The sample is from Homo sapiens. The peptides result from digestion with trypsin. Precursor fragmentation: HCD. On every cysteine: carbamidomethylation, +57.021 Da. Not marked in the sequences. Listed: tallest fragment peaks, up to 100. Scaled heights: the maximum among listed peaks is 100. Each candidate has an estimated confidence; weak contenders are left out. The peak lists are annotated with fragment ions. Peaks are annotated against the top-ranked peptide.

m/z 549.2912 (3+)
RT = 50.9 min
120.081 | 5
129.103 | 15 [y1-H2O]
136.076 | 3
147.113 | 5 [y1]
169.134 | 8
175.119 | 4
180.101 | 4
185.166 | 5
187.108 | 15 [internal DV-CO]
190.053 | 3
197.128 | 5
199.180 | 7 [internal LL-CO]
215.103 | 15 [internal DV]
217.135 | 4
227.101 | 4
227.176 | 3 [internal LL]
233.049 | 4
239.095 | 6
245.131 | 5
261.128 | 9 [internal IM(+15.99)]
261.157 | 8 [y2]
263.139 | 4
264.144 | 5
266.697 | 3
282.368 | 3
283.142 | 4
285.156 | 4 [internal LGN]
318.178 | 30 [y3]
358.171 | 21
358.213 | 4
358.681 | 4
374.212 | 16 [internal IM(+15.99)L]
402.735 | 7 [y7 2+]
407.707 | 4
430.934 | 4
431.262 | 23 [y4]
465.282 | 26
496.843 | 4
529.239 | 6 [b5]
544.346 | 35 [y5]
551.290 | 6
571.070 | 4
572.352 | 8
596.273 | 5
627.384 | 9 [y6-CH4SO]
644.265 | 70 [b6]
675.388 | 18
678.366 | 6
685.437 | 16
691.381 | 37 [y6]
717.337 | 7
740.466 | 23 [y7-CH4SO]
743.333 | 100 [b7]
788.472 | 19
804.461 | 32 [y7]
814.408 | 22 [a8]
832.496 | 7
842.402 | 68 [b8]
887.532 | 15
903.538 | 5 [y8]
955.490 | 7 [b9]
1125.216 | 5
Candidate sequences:
1) AERGDDVVIM(+15.99)LLGNK [very high]
Modifications: oxidation on M10
Monoisotopic mass: 1644.8505 Da
Precursor mass error: +0.8 ppm
Explained intensity: 69%
Organism: Homo sapiens
Precursor neutral mass: 1644.852 Da